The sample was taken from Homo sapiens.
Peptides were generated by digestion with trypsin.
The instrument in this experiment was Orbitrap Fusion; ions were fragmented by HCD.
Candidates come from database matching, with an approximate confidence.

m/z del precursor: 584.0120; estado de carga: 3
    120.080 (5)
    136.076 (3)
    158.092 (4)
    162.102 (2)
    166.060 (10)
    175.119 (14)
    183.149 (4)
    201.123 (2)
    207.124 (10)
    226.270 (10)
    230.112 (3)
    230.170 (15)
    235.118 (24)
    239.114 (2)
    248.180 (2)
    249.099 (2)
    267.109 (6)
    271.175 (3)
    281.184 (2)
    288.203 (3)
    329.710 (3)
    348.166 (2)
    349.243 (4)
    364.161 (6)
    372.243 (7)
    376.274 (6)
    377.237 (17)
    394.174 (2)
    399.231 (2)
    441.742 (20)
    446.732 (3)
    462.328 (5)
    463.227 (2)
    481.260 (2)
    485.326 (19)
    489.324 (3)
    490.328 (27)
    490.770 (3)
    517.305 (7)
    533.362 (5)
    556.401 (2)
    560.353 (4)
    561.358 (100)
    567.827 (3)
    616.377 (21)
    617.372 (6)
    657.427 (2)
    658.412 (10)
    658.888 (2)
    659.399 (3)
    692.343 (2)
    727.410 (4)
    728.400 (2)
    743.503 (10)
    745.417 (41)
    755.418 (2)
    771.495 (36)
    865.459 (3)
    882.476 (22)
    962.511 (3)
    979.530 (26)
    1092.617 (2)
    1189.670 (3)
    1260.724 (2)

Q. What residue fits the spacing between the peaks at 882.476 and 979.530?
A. Between the peaks lies a gap of 97.054, matching proline (P), for which the residue mass is 97.053.

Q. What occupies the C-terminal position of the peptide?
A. R = arginine.

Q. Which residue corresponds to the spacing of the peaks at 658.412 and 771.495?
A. A gap of 113.083 fits leucine or isoleucine (L/I), residue mass 113.084.

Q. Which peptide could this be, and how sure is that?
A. (+229.16)-FLAPLPHEVTQLR
Conf.: 99%

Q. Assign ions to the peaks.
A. 120.080: Imm-F | 158.092: y1-NH3 | 175.119: y1 | 201.123: internal VT | 207.124: internal PH-CO | 230.112: internal TQ | 230.170: cleaved tag | 235.118: internal PH | 239.114: internal HE-CO | 249.099: internal HE-H2O | 267.109: internal HE | 271.175: y2-NH3 | 288.203: y2 | 349.243: a1 | 364.161: internal PHE | 377.237: b1 | 399.231: y3-NH3 | 441.742: y7++ | 462.328: a2 | 463.227: internal PHEV | 481.260: y8-H2O++ | 490.328: b2 | 517.305: y4 | 533.362: a3 | 561.358: b3 | 567.827: b8++ | 616.377: y5 | 658.412: b4 | 658.888: b10-H2O++ | 727.410: y6-H2O | 728.400: y6-NH3 | 743.503: a5 | 745.417: y6 | 771.495: b5 | 865.459: y7-NH3 | 882.476: y7 | 962.511: y8-NH3 | 979.530: y8 | 1092.617: y9 | 1189.670: y10

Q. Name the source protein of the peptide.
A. SH3 and PX domain-containing protein 2B (SH3PXD2B, A1X283), residues 436 to 448.